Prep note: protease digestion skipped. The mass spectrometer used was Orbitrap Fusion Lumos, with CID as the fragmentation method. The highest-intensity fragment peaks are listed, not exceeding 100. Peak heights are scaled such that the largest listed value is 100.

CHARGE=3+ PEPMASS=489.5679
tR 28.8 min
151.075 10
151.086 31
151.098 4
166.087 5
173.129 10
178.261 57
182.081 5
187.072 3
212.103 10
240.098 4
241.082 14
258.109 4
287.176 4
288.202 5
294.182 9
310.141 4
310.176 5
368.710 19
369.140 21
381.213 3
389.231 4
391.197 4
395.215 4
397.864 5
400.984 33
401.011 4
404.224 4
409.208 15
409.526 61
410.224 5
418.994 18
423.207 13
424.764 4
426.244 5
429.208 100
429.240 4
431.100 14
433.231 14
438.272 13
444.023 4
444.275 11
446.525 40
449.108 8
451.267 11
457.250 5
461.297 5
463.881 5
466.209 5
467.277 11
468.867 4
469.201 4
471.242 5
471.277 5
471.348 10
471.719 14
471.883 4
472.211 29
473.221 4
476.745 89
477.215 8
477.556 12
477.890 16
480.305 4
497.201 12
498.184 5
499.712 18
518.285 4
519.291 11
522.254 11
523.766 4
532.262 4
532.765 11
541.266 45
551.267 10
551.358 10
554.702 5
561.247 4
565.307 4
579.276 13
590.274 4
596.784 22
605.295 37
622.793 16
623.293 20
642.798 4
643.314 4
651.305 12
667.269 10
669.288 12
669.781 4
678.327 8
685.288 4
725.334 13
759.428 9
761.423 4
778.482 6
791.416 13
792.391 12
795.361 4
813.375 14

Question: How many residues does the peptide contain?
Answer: 11 residues in total.

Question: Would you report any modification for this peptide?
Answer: No, nothing to report.

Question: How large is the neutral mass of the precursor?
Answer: The neutral mass is 1465.682 Da, from (m/z − 1.00728) × 3.

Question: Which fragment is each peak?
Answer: {"y1": 182.08, "b2-H2O": 240.10, "b2-NH3": 241.08, "b2": 258.11, "y5^2": 368.71, "b3-NH3": 369.14, "y6^2": 433.23, "y3": 451.27, "y7^2": 476.75, "b4-H2O": 497.20, "b4-NH3": 498.18, "b8-H2O^2": 499.71, "y8-H2O^2": 532.26, "y8^2": 541.27, "y9-NH3^2": 596.78, "y9^2": 605.30, "b10^2": 643.31}

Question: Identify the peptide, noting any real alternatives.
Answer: QEQESERELRY
Conf.: 0.99

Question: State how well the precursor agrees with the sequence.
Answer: The m/z should be 489.5672 in theory, so the error is +1.5 ppm.